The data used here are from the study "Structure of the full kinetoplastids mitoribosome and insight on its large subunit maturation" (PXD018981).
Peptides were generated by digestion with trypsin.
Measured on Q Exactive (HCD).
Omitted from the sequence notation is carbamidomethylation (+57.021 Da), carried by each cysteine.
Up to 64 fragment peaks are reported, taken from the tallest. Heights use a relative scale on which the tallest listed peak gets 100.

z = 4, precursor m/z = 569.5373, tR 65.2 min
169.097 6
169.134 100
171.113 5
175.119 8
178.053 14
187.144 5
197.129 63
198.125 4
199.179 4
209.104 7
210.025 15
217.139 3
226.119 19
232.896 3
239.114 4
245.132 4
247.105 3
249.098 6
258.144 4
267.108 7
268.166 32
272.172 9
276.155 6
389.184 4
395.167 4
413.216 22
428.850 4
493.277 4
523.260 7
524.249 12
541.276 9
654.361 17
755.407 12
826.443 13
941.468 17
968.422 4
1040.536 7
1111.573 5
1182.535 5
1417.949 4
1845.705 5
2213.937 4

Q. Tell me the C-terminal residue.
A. K (lysine).

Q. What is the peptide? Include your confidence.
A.
  PVAPQYYHAHAVDATIQHEK	secure, 99%

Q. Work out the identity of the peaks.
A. int. AP = 169.097, a2 = 169.134, int. VA = 171.113, b2 = 197.129, int. PQ-CO = 198.125, int. HA = 209.104, int. PQ = 226.119, int. HE-CO = 239.114, int. HE-H2O = 249.098, y2-H2O = 258.144, int. HE = 267.108, b3 = 268.166, y2 = 276.155, int. PQY = 389.184, int. QHE = 395.167, y3 = 413.216, b5 = 493.277, y4-H2O = 523.260, y4-NH3 = 524.249, y4 = 541.276, y5 = 654.361, y6 = 755.407, y7 = 826.443, y8 = 941.468, y9 = 1040.536, y10 = 1111.573

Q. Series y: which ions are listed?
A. y2, y3, y4, y5, y6, y7, y8, y9 and y10.

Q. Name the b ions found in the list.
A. b2, b3 and b5.

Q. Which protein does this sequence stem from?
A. 40S ribosomal protein S11, putative (LtaPh_2117521, A0A640KFD1, Leishmania tarentolae), residues 2 to 21.